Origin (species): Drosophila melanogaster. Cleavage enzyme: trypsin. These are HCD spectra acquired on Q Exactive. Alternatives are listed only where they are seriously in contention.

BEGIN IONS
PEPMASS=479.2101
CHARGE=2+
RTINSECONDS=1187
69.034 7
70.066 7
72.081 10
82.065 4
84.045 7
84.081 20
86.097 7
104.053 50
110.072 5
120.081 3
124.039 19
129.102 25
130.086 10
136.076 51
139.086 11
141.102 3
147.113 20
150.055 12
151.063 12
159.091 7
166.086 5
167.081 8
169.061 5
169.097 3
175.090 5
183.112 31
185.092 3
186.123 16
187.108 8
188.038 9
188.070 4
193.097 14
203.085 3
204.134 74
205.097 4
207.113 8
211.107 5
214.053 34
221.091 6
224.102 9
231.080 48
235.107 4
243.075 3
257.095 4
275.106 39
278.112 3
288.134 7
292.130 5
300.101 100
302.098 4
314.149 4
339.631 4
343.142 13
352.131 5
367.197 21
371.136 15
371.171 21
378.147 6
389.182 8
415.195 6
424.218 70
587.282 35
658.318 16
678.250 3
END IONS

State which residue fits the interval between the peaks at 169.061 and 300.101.
Delta = 131.040; match: methionine (M) (residue mass 131.040).

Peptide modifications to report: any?
Yes. Mods: cyclisation to pyroglutamate on the N-terminus.

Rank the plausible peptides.
[-17.0265]-QGMAYGYGK
Confidence: 99%

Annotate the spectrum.
300.101 (b3) | 204.134 (y2) | 424.218 (y4) | 136.076 (Imm-Y) | 104.053 (Imm-M) | 587.282 (y5) | 129.102 (y1-18) | 367.197 (y3) | 147.113 (y1) | 84.081 (Imm-K-17) | 186.123 (y2-18) | 658.318 (y6) | 371.136 (b4) | 193.097 (int. YG-28) | 343.142 (a4) | 130.086 (y1-17) | 207.113 (int. AY-28) | 187.108 (y2-17) | 84.045 (a1) | 221.091 (int. YG) | 292.130 (int. AYG) | 175.090 (int. MA-28) | 169.061 (b2) | 235.107 (int. AY) | 203.085 (int. MA) | 278.112 (int. GYG)